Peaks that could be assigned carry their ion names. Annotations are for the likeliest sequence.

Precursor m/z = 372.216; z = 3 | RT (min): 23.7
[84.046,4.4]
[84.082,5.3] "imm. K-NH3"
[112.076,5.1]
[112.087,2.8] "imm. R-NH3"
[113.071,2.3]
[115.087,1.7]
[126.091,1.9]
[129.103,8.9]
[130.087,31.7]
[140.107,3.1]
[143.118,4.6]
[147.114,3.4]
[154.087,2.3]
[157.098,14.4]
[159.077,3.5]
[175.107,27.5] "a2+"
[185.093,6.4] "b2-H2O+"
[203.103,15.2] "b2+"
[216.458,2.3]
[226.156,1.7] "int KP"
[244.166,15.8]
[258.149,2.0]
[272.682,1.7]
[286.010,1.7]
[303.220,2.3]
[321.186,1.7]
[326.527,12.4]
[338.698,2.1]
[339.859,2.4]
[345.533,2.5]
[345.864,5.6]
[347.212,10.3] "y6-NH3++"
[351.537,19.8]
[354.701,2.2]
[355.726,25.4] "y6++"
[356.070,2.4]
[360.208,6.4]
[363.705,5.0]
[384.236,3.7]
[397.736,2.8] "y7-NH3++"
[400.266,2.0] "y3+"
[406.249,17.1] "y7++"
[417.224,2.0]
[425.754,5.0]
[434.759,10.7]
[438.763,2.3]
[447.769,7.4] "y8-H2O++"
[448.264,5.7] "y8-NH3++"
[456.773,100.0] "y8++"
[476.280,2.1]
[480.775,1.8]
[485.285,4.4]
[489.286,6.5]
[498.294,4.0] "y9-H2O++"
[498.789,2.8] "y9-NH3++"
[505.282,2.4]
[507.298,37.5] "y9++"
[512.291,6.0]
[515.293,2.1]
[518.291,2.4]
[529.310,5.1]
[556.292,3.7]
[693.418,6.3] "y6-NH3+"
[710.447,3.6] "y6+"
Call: TTTTPGRKPR
How sure: high, 99%
PTMs: none
Chemical formula: C46H83N17O15
Monoisotopic mass: 1113.6255 Da
Bond coverage: 5 of 9
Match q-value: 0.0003
Species: Homo sapiens
Neutral mass: 1113.626 Da
Stretches of unproven order: P5-R7, K8-R10

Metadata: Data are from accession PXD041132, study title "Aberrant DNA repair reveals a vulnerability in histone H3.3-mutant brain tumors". This sample is of Homo sapiens origin. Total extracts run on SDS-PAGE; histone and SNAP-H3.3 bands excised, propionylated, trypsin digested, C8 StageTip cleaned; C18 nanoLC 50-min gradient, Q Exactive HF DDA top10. Conditions of this sample: strain: U2OS; material: cells (histone gel bands from total extract). Proteins were subjected to digestion with trypsin. Measured on Q Exactive HF (HCD).